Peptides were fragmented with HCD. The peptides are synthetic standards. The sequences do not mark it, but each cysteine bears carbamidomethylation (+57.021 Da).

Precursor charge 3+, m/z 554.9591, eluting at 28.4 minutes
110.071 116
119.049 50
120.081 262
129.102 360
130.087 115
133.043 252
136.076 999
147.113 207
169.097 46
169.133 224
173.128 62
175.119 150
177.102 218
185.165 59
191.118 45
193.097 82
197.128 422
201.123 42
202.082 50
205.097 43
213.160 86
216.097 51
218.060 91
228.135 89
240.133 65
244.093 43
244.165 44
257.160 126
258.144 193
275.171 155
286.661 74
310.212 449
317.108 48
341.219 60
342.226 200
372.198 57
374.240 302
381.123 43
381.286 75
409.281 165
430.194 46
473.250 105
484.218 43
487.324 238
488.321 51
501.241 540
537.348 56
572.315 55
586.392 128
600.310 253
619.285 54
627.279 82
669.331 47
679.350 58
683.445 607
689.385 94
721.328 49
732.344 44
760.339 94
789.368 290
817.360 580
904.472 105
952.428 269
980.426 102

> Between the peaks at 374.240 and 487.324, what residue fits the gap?
The gap equals 113.084 and corresponds to leucine or isoleucine (L/I), which has a residue mass of 113.084.

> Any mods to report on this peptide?
No, nothing to report.

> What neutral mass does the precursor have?
The expression (m/z − 1.00728) × 3 evaluates to 1661.855 Da.

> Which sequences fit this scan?
TRNEVCGYPVIVQK
How sure: 99%

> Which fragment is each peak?
129.10: y1-H2O
130.09: y1-NH3
133.04: Imm-C(cam)
136.08: Imm-Y
147.11: y1
169.13: internal-PV-CO
185.17: internal-VI-CO
197.13: internal-PV
213.16: internal-VI
216.10: internal-NE-CO
218.06: internal-CG
228.14: internal-VQ
244.09: internal-NE
244.17: y4(2+)
257.16: y2-H2O
258.14: y2-NH3
275.17: y2
310.21: internal-PVI
341.22: internal-IVQ
342.23: y6(2+)
372.20: b3
374.24: y3
381.12: internal-CGY
409.28: internal-PVIV
473.25: a4
484.22: b4-NH3
487.32: y4
501.24: b4
572.32: a5
586.39: y5
600.31: b5
683.45: y6
732.34: a6
760.34: b6
789.37: a7
817.36: b7
952.43: a8
980.43: b8

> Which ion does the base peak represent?
m/z 136.076 represents Imm-Y, namely the immonium ion of tyrosine.

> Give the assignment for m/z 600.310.
The signal at m/z 600.310 corresponds to b5, namely the first 5 residues (TRNEV), charge 1+.

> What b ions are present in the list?
b3, b4, b5, b6, b7 and b8.

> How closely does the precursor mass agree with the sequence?
By calculation the m/z is 554.9593, which means an error of -0.3 ppm.